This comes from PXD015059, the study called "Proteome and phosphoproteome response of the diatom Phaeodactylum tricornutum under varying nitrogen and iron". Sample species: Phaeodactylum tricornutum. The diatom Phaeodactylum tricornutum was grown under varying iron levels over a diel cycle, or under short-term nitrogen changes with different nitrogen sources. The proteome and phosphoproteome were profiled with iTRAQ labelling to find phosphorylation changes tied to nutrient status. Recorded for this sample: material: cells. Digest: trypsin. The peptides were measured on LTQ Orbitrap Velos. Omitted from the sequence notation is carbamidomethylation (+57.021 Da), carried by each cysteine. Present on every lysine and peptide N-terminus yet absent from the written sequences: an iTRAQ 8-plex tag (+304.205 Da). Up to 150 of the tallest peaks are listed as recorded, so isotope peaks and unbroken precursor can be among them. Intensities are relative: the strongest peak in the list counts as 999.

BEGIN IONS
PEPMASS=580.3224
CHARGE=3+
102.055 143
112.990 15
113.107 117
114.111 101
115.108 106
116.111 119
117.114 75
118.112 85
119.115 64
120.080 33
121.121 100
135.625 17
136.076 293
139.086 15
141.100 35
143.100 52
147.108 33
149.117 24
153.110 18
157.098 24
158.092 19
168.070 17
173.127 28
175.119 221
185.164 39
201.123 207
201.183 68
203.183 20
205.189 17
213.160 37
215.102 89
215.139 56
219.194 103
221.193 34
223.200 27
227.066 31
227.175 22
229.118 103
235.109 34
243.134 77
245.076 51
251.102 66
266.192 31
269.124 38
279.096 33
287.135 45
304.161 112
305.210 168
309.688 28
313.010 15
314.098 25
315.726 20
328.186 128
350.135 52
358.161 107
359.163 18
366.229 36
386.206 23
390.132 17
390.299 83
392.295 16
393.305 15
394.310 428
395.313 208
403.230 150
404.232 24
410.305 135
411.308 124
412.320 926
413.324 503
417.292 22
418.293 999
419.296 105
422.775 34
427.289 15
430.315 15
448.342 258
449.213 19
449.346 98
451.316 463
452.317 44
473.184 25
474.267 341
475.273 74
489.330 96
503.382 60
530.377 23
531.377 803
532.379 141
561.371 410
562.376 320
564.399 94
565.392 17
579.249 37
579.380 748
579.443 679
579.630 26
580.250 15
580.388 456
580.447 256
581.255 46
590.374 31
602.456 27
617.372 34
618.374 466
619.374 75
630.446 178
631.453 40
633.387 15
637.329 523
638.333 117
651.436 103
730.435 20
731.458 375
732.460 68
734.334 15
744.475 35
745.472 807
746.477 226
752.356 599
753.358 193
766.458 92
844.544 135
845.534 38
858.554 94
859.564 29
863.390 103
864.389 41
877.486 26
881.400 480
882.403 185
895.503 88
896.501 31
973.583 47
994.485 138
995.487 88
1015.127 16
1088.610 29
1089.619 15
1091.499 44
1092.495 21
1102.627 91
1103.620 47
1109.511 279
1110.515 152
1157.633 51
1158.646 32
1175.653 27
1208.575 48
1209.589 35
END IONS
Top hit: ILVDLEDYAVER
How sure: near certain, 99%
Mods: only the fixed ones; Elemental formula: C71[13C]7H127N18[15N]O25; Theoretical neutral mass: 1737.9456 Da; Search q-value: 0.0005; Species: Phaeodactylum tricornutum; Observed mass: 1737.945 Da
Explained peaks: Imm-E (102.055); reporter (113.107); reporter (114.111); reporter (115.108); reporter (116.111); reporter (117.114); reporter (118.112); reporter (119.115); reporter (121.121); Imm-Y (136.076); y1-NH3 (158.092); y1 (175.119); internal LV-CO (185.164); internal DL-CO (201.123); internal LV (213.160); internal VD (215.102); internal LE-CO (215.139); internal ED-H2O (227.066); internal DL (229.118); internal YA (235.109); internal LE (243.134); internal ED (245.076); internal DY-CO (251.102); internal DY (279.096); y2-NH3 (287.135); y2 (304.161); whole tag (305.210); internal LVD (328.186); internal DYA (350.135); internal DLE (358.161); internal DLE iso1 (359.163); y3-NH3 (386.206); a1 (390.299); y3 (403.230); y3 iso1 (404.232); b1 (418.293); b1 iso1 (419.296); internal DLED (473.184); y4 (474.267); y4 iso1 (475.273); a2 (503.382); b2 (531.377); b2 iso1 (532.379); a3 (602.456); b3 (630.446); b3 iso1 (631.453); y5 (637.329); y5 iso1 (638.333); b4 (745.472); b4 iso1 (746.477); y6 (752.356); y6 iso1 (753.358); b5 (858.554); b5 iso1 (859.564); y7-H2O (863.390); y7-H2O iso1 (864.389); y7 (881.400); y7 iso1 (882.403); y8 (994.485); y8 iso1 (995.487); y9-H2O (1091.499); y9-H2O iso1 (1092.495); b7 (1102.627); y9 (1109.511); y9 iso1 (1110.515); y10 (1208.575)